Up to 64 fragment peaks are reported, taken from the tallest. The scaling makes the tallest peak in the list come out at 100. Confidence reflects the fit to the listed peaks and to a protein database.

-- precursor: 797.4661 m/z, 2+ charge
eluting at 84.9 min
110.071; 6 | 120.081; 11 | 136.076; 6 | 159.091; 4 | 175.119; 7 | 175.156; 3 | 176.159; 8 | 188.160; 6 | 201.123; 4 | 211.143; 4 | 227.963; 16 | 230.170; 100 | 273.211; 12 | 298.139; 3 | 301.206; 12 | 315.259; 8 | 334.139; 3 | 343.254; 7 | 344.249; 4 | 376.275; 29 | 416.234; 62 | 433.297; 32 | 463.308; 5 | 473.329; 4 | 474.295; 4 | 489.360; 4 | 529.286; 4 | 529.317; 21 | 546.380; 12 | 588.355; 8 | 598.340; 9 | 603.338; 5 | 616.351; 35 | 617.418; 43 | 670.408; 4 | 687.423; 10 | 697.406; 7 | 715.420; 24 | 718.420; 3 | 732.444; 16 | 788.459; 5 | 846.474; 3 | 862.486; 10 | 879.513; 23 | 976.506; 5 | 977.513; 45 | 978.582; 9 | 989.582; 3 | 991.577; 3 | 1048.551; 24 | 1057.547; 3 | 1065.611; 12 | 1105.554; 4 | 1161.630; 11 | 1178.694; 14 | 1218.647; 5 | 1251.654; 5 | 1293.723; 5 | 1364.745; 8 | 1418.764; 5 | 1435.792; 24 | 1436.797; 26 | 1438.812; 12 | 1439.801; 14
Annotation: y1 +K[TMT6plex] 376.28; y2 +G 433.30; y3 +L 546.38; y4 +A 617.42; y5 +D 732.44; y6 +F 879.51; y7 +V 978.58; y8 +S 1065.61; y9 +L 1178.69; y10 +D 1293.72; b1 +[TMT6plex]-A 301.21; b2 +D 416.23; b3 +L 529.32; b4 +S 616.35; b5 +V 715.42; b6 +F 862.49; b7 +D 977.51; b8 +A 1048.55; b9 +L 1161.63; b10 +G 1218.65; b4-H2O 598.34; b5-H2O 697.41; a1 273.21; a4 588.36; a5 687.42; prec-H2O(2+) 788.46; int. LS 201.12; int. FDA 334.14; F immonium 120.08; cleaved tag 230.17
Call: [TMT6plex]-ADLSVFDALGK[TMT6plex] (very strong, 99%)
Calculated monoisotopic mass: 1592.9180 Da
Share of listed intensity explained: 73%
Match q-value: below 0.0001
Protein: Probable elongation factor 1-beta (eEF1beta, O96827)
Taxon: Drosophila melanogaster
Stretches of unproven order: none

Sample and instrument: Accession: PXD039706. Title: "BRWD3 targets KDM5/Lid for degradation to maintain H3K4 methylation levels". Source organism: Drosophila melanogaster. Sample details: material: embryos; time: 18-24 h after egg laying; extract: anti-HA immunoprecipitation; mixed conditions: BRWD3-HA IP and Oregon-R control IP, 3 replicates each. The digest was prepared with trypsin. Measured on Orbitrap Fusion (HCD).